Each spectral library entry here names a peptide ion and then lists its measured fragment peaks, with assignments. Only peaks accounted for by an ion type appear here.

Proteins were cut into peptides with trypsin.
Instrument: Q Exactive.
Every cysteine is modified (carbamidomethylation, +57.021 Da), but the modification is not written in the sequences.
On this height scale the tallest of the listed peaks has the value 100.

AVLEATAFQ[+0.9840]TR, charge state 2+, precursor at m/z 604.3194
m=143.117 h=83 "a2"
m=171.111 h=60 "b2"
m=175.118 h=32 "y1"
m=215.137 h=31 "internal LE-28"
m=243.132 h=47 "internal LE"
m=276.165 h=20 "y2"
m=284.194 h=5 "b3"
m=552.274 h=22 "y4"
m=623.309 h=25 "y5"
m=724.358 h=56 "y6"
m=795.395 h=100 "y7"
m=924.437 h=69 "y8"
m=1037.519 h=57 "y9"
Conf.: 98%

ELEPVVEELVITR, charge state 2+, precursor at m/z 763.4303
m=169.133 h=35 "internal PV-28"
m=175.118 h=13 "y1"
m=197.128 h=49 "internal PV"
m=215.138 h=46 "a2"
m=225.123 h=17 "b2-18"
m=243.133 h=22 "b2"
m=276.165 h=5 "y2"
m=296.196 h=8 "internal PVV"
m=389.250 h=12 "y3"
m=488.318 h=6 "y4"
m=577.840 h=43 "y10^2"
m=601.402 h=9 "y5"
m=730.442 h=23 "y6"
m=859.484 h=56 "y7"
m=958.554 h=70 "y8"
m=1057.619 h=6 "y9"
m=1154.675 h=100 "y10"
m=1283.721 h=5 "y11"
Conf.: 99%

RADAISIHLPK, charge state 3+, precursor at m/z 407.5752
m=147.112 h=7 "y1"
m=223.154 h=10 "internal IH-28"
m=244.165 h=31 "y2"
m=247.657 h=6 "y4^2"
m=251.149 h=27 "internal IH"
m=338.181 h=36 "internal SIH"
m=343.171 h=64 "b3"
m=357.248 h=10 "y3"
m=364.231 h=3 "internal IHL"
m=414.208 h=100 "b4"
m=432.737 h=25 "b8^2"
m=451.264 h=23 "internal ISIH"
m=489.277 h=3 "b9^2"
m=494.307 h=3 "y4"
m=527.292 h=19 "b5"
m=596.315 h=11 "b6-18"
m=614.323 h=23 "b6"
m=694.424 h=19 "y6"
m=699.412 h=10 "a7"
m=727.407 h=24 "b7"
Conf.: 99%